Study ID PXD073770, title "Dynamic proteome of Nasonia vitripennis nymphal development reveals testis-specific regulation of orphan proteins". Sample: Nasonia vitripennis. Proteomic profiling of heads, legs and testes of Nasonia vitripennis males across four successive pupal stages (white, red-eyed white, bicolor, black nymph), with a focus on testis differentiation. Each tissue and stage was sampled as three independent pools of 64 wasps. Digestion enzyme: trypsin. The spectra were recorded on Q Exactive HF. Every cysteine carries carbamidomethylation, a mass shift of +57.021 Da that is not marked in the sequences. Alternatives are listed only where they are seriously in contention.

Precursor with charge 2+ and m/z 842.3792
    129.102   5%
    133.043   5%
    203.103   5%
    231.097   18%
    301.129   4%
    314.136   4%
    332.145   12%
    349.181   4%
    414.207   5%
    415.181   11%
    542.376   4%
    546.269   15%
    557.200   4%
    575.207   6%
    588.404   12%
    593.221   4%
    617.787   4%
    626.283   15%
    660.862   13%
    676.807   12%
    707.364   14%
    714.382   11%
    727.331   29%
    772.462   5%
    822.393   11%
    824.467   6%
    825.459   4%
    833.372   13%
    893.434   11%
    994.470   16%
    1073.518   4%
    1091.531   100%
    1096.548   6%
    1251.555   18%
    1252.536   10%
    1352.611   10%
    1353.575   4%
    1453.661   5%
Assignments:
y3+ +SSR 349.181
y6+ +KTE 707.364
y7+ +D 822.393
y8+ +A 893.434
y9+ +T 994.470
y10+ +P 1091.531
y10++ 546.269
y11+ +C 1251.555
y11++ 626.283
y12+ +T 1352.611
y12++ 676.807
y13+ +T 1453.661
y13++ 727.331
b2+ +TE 231.097
b3+ +T 332.145
b5+ +TC 593.221
y10-H2O+ 1073.518
b3-H2O+ 314.136
b4-H2O+ 415.181
b5-H2O+ 575.207
a2+ 203.103
precursor-H2O++ 833.372
C(cam) immonium 133.043
Match: TETTCPTADKTESSR
Est. probability: 0.99
Mods: only the fixed ones
Molecular formula: C65H110N20O30S
Precursor error: +1.2 ppm
Precursor neutral mass: 1682.744 Da
Residues the ladder does not order: T1-E2, K10-E12, S13-R15